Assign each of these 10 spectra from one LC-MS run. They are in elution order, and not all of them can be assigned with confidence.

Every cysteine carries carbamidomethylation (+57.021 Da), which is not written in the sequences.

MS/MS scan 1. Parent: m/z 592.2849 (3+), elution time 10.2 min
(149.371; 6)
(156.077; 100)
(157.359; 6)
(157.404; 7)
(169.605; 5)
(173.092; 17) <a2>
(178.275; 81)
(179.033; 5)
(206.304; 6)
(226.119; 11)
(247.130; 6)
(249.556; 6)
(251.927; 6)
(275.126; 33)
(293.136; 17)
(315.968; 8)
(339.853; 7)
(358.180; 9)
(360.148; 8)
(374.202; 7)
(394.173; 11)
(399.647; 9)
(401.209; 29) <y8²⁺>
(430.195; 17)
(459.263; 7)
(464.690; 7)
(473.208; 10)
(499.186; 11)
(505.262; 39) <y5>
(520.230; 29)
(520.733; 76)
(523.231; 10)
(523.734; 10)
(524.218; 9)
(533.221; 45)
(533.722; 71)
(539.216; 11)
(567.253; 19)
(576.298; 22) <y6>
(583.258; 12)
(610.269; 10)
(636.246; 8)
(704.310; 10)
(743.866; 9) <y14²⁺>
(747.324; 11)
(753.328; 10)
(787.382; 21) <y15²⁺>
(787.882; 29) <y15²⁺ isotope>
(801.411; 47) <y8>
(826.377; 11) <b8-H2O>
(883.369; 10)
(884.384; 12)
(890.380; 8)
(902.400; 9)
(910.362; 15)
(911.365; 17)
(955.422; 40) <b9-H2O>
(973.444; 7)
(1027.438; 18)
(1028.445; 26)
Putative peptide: EASQSRGQEPQAPSSSK picked at isotope +1
Posterior probability: 90%
PTMs: none | Protein match: Protein phosphatase 1 regulatory subunit 12C (PPP1R12C, Q9BZL4) | Precursor neutral mass: 1773.833 Da (M+1 peak)

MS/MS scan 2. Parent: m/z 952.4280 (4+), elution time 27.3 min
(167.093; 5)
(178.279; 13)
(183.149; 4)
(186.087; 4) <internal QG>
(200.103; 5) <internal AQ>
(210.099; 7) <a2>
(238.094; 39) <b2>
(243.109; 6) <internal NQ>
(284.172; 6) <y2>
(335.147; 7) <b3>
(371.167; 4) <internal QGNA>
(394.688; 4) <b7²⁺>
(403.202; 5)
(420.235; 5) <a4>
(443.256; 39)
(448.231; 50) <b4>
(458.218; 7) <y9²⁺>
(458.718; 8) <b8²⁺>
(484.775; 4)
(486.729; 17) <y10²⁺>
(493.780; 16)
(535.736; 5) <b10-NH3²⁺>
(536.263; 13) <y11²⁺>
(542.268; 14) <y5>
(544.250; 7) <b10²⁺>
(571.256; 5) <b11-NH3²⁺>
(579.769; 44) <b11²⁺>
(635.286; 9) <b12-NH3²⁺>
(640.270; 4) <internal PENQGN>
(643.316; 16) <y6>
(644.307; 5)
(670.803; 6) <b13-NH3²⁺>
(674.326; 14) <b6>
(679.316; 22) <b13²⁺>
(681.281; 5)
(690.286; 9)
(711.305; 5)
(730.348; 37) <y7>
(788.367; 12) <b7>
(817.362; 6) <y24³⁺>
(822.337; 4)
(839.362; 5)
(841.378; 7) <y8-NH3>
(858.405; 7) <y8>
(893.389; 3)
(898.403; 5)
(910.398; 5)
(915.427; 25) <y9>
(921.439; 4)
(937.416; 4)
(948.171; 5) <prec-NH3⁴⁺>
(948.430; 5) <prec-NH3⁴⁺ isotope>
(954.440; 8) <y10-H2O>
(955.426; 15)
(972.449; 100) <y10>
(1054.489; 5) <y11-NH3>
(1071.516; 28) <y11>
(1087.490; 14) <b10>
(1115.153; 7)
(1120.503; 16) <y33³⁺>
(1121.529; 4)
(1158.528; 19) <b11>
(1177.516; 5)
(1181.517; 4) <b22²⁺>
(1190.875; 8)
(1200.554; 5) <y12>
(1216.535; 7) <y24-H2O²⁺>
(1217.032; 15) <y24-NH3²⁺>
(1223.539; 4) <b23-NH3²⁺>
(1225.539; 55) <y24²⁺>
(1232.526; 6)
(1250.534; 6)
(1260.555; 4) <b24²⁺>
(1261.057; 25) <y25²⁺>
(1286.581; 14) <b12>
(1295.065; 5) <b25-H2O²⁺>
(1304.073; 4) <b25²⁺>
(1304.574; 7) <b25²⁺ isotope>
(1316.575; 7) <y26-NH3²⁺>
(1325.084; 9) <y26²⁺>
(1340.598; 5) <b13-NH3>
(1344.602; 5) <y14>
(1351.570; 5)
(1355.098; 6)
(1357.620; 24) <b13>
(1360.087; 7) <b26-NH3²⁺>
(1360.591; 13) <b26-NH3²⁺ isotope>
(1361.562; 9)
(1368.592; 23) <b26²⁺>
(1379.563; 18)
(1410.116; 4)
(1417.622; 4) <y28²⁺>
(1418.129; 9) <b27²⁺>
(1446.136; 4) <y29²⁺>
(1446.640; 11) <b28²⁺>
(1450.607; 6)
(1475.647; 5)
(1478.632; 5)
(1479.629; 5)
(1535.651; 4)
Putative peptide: [Carbamyl]-GHPLPENQGNAQAPCWGRSSSSTGSEVGGQSTGSNHK
Posterior probability: 85%
PTMs: carbamylation on the N-terminus | Protein match: Trinucleotide repeat-containing gene 6B protein (TNRC6B, Q9UPQ9) | Precursor neutral mass: 3805.683 Da

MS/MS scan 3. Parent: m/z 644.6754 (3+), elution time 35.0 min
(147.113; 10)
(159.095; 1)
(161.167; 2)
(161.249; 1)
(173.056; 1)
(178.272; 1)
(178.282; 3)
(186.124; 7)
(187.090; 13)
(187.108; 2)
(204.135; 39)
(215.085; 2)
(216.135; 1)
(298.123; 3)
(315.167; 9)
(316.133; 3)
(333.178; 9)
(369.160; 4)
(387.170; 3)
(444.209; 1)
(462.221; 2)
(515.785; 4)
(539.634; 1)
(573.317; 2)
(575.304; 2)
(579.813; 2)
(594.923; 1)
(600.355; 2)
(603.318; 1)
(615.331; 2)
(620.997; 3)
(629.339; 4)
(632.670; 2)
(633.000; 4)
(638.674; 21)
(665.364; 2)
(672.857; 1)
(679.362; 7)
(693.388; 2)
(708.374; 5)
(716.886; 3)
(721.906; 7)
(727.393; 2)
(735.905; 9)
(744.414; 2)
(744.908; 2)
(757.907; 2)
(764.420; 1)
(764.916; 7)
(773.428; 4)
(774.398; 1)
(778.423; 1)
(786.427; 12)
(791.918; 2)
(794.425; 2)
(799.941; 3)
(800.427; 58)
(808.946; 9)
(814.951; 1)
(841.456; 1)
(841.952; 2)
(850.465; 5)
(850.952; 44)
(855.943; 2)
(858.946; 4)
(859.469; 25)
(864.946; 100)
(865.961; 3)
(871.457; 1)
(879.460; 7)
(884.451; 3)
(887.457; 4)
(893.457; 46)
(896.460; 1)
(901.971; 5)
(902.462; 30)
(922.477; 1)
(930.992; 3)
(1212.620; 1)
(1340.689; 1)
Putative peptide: not identified
Precursor neutral mass: 1931.004 Da

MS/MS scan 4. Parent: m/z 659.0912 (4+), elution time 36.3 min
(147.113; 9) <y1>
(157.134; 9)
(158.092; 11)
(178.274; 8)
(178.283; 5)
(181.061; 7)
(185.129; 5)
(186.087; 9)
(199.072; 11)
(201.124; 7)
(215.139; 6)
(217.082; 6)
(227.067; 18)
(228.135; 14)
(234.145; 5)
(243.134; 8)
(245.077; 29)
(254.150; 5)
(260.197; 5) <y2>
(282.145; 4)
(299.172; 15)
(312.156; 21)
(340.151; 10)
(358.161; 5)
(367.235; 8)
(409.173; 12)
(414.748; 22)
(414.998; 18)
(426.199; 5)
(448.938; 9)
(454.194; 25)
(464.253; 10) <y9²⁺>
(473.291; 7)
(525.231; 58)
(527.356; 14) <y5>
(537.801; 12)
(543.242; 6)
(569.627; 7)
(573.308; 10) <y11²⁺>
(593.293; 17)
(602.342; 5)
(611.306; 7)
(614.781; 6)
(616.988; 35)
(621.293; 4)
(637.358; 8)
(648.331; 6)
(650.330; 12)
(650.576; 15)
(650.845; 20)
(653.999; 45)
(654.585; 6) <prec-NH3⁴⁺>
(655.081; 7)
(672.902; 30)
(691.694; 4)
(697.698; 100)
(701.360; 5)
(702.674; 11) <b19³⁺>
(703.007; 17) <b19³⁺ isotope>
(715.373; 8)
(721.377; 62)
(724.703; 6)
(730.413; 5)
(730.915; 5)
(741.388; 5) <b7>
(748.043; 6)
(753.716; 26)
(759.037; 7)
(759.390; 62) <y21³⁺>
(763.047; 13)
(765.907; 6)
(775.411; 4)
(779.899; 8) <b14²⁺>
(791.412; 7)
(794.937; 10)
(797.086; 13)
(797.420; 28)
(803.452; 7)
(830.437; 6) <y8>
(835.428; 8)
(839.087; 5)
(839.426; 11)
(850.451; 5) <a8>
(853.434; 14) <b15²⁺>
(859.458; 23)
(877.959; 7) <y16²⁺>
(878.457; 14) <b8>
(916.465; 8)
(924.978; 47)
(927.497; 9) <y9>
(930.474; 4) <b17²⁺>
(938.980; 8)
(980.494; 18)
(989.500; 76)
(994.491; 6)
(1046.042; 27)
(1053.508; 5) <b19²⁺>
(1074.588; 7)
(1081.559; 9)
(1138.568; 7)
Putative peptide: AERTPVSHPQRMPAFPGMDPAVLK picked at isotope +1
Posterior probability: 85%
PTMs: none | Protein match: Uncharacterized protein KIAA1671 (KIAA1671, Q9BY89) | Precursor neutral mass: 2632.336 Da (M+1 peak)

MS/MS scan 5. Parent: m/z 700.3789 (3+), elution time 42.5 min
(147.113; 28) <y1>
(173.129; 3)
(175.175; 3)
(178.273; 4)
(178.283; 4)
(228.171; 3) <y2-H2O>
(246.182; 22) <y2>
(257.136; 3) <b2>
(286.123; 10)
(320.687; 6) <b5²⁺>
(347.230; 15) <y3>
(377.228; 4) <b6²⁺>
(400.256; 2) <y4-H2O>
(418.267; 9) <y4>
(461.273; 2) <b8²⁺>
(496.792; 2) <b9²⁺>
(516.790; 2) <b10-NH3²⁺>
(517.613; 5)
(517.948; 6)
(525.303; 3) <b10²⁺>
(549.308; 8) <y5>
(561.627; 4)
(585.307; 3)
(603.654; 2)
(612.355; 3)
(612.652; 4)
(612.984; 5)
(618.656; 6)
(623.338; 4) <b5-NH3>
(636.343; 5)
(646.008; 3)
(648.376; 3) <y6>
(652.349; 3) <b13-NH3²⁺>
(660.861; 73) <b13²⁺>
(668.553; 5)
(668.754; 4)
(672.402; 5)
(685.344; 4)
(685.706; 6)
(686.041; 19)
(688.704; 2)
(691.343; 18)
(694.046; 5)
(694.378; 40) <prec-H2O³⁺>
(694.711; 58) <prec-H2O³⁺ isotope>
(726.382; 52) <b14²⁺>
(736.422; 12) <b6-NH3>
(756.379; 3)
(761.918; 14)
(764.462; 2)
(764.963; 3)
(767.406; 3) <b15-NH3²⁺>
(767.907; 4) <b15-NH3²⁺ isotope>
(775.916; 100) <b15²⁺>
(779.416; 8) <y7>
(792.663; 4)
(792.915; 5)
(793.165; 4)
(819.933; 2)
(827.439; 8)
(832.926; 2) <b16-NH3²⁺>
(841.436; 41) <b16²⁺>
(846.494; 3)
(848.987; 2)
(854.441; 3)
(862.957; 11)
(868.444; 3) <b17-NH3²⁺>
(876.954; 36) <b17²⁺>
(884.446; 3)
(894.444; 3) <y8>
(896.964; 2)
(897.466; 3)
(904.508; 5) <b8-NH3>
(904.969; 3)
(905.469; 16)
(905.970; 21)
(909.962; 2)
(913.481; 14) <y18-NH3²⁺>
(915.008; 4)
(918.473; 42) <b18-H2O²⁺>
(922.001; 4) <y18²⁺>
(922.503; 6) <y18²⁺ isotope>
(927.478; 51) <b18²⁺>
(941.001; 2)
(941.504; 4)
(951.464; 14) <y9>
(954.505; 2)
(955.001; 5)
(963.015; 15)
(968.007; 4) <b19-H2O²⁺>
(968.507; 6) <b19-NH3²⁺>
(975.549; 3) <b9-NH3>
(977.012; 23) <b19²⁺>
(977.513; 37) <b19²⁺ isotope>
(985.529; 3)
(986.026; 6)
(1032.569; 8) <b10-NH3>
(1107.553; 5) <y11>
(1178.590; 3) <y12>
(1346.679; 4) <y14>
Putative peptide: [Carbamyl]-GRLNRLPAAGVGDMVMATVK
Posterior probability: 25%
Precursor neutral mass: 2098.115 Da

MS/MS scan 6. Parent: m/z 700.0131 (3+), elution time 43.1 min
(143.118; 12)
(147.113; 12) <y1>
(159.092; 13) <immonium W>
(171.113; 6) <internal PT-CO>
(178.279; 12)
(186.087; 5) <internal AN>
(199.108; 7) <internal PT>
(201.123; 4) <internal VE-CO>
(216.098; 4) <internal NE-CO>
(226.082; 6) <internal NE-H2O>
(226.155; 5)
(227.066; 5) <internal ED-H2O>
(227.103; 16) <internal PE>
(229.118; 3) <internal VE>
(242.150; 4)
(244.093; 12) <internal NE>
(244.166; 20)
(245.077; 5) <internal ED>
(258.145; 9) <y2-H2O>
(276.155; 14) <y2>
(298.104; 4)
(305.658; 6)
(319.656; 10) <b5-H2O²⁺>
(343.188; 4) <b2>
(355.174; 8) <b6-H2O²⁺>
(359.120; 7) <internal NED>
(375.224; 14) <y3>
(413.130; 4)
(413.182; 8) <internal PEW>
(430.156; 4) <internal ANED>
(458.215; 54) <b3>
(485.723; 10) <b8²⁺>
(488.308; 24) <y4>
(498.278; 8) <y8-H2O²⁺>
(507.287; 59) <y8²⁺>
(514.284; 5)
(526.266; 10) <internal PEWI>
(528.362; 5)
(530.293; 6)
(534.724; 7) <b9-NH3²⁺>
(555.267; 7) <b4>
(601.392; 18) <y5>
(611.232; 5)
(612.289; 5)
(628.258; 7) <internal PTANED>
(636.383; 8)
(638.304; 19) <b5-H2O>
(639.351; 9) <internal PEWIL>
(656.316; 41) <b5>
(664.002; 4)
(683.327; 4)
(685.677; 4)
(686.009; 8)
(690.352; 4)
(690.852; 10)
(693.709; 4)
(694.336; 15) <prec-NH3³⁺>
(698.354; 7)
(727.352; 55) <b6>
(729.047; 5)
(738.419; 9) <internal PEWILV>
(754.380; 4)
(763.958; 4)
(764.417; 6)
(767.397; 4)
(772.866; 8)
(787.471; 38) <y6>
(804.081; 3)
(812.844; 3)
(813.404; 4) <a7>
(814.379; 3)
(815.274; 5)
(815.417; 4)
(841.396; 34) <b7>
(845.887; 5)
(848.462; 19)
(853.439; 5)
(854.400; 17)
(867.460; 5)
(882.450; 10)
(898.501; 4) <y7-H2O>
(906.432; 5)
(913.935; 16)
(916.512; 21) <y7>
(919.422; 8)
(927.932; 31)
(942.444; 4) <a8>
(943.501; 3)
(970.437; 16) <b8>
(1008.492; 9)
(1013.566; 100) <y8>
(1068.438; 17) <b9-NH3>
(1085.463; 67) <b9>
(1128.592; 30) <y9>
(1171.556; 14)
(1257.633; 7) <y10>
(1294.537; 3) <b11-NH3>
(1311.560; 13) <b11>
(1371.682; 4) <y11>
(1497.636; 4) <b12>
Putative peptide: RWDPTANEDPEWILVEK
Posterior probability: 99%
PTMs: none | Protein match: Reticulocalbin-2 (RCN2, Q14257) | Precursor neutral mass: 2097.017 Da

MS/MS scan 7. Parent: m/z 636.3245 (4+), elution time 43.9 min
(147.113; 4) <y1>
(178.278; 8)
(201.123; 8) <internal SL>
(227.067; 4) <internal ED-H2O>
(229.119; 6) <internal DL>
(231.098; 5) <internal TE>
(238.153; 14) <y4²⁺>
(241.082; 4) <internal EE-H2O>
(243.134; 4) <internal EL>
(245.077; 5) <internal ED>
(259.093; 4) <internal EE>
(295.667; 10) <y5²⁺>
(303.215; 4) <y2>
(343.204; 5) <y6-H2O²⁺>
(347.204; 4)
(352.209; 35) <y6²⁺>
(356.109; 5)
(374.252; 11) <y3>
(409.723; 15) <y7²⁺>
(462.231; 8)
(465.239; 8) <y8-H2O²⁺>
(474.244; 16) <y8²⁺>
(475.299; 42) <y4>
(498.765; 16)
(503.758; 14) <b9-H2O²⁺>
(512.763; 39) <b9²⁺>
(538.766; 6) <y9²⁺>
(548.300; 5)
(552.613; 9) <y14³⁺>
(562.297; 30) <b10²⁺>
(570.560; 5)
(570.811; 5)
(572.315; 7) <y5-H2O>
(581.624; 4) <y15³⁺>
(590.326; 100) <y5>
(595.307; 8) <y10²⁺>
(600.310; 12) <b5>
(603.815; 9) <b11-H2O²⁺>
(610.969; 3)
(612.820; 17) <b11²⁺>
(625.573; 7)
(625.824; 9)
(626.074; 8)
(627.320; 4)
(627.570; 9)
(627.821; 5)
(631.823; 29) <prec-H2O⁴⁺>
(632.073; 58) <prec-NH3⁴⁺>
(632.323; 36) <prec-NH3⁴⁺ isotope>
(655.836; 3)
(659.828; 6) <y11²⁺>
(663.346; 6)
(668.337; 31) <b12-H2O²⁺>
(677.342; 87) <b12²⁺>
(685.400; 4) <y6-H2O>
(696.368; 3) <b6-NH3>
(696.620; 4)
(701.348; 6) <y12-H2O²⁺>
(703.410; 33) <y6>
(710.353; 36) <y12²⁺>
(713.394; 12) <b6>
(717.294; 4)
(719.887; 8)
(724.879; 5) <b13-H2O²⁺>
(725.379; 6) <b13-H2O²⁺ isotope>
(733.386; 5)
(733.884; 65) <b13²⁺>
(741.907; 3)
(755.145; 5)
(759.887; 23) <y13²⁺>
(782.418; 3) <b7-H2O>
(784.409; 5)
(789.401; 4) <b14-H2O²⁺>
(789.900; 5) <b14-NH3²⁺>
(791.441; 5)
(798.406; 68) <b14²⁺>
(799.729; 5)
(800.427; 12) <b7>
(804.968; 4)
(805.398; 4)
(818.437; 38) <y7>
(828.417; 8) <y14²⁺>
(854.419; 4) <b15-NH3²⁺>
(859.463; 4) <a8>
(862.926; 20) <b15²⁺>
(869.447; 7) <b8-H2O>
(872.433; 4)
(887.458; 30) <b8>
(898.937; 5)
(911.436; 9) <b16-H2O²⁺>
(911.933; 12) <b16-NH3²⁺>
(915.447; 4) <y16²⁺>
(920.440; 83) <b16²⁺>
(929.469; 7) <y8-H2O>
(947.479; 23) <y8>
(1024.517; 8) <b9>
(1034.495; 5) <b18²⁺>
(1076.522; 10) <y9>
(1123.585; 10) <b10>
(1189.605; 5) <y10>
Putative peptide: [Carbamyl]-ERLASLSSHVTELEEDLDTARK
Posterior probability: 50%
Precursor neutral mass: 2541.269 Da

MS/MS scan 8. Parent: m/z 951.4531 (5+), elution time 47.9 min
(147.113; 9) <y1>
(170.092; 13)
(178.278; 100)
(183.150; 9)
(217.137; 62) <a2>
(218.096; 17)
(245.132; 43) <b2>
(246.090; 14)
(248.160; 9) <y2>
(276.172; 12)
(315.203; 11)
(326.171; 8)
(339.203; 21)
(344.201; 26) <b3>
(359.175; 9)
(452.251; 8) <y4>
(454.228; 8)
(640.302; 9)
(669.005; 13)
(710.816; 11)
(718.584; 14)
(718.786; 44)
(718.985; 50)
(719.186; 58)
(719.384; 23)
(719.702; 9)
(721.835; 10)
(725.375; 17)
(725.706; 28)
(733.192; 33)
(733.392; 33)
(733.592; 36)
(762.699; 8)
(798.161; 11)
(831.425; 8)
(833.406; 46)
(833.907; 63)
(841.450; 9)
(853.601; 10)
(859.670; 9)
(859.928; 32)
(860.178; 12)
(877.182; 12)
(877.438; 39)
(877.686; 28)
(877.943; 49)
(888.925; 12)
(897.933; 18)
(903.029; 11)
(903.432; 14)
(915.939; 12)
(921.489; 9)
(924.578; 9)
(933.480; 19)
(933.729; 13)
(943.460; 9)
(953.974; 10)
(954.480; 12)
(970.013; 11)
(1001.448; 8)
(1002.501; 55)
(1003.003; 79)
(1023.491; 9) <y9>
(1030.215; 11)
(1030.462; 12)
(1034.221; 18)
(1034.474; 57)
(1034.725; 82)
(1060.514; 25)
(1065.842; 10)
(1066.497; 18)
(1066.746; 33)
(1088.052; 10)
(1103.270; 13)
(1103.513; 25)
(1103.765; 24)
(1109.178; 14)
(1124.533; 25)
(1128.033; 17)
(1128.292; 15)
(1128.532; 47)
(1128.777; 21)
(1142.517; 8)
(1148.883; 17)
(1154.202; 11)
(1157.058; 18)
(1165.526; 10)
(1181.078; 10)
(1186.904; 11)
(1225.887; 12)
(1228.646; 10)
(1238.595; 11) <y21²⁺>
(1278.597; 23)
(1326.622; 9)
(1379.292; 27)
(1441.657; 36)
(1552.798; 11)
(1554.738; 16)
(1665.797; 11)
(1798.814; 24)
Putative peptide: MIVFKPYQASQHDMCRFHSEDYIDFLQRVSPTNMQGFTK picked at isotope +1
Posterior probability: 60%
Precursor neutral mass: 4752.229 Da (M+1 peak)

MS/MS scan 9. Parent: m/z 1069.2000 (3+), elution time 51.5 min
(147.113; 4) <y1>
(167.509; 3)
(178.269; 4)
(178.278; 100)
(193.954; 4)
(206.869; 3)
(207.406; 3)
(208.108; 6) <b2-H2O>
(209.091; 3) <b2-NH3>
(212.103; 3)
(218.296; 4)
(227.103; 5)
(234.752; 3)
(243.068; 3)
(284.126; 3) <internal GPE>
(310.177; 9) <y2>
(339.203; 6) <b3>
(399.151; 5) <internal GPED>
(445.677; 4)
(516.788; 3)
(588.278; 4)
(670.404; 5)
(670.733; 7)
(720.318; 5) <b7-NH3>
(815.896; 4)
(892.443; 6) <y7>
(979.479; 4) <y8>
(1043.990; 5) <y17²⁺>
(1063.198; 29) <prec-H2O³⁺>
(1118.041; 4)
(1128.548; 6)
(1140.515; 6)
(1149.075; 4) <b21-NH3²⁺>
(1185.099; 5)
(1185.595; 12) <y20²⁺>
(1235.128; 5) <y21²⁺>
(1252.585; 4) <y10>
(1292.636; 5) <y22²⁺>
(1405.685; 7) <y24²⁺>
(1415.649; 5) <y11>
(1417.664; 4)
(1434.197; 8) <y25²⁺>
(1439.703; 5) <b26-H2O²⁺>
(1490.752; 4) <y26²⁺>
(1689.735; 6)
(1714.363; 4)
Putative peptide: QPIGPEDVLGLQ[Deamidated]RITGDYLCSPEENIYK
Posterior probability: 65%
Precursor neutral mass: 3204.578 Da

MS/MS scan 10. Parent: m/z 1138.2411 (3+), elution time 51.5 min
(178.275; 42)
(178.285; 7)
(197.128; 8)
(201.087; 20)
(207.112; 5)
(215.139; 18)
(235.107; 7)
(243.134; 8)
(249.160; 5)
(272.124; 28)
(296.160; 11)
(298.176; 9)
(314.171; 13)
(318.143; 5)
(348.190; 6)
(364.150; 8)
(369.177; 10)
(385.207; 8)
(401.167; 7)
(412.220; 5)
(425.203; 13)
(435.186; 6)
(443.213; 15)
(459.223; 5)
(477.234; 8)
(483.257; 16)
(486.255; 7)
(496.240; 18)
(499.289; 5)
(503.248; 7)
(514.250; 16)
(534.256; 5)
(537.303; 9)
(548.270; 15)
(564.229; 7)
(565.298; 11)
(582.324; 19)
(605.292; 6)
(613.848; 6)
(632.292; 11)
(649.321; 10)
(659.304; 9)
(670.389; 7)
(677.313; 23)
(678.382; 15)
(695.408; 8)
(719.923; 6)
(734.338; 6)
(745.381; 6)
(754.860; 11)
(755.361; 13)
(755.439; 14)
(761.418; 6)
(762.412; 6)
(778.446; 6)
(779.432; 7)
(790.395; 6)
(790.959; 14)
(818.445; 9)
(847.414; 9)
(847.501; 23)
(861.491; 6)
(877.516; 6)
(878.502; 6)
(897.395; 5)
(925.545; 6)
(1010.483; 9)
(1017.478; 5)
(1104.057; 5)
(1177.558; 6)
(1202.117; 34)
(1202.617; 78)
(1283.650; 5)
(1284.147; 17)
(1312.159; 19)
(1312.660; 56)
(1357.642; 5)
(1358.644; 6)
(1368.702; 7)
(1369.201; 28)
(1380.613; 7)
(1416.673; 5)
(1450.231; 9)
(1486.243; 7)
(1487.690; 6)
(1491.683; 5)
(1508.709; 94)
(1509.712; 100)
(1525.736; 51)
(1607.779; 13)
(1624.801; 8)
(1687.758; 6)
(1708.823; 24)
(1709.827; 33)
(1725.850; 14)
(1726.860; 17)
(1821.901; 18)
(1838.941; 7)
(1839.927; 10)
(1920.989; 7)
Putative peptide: unknown
Precursor neutral mass: 3411.701 Da

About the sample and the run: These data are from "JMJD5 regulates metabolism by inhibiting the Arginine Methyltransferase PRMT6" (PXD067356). The study's record names Homo sapiens and Mus musculus. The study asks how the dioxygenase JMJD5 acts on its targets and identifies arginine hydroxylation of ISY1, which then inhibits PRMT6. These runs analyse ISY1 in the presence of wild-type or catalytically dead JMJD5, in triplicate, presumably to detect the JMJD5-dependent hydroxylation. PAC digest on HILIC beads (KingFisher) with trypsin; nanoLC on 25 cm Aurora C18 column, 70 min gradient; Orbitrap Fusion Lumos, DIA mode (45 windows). Recorded for this sample: genotype: JMJD5 wild type. Digest: trypsin. The spectra come from Orbitrap Fusion Lumos, and fragmentation was by HCD.